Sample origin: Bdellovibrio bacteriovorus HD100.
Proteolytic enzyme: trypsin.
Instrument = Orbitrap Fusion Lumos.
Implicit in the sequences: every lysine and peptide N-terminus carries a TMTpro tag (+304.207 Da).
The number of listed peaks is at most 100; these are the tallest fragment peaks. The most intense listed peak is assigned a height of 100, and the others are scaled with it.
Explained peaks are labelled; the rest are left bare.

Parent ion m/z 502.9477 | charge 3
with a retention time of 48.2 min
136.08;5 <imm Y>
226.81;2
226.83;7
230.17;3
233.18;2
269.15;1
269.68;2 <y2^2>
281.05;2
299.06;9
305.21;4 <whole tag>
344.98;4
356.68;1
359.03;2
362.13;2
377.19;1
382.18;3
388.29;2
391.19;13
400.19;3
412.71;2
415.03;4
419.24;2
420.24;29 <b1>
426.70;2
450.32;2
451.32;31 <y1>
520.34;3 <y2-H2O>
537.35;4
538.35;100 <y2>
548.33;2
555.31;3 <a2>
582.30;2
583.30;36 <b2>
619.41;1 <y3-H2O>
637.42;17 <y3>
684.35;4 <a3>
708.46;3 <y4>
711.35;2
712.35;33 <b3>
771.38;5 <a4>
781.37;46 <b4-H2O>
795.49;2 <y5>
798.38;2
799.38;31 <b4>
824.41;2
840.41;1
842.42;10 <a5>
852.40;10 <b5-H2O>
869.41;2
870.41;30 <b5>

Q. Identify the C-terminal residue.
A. K = lysine.

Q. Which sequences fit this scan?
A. DYESAVSK (99%)

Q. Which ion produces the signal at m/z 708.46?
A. The peak at m/z 708.46 belongs to y4, i.e. the last 4 residues (AVSK), charge 1+.

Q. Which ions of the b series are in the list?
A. b1, b2, b3, b4 and b5.

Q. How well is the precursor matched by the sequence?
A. m/z calculated: 502.9480. Resulting error: -0.7 ppm.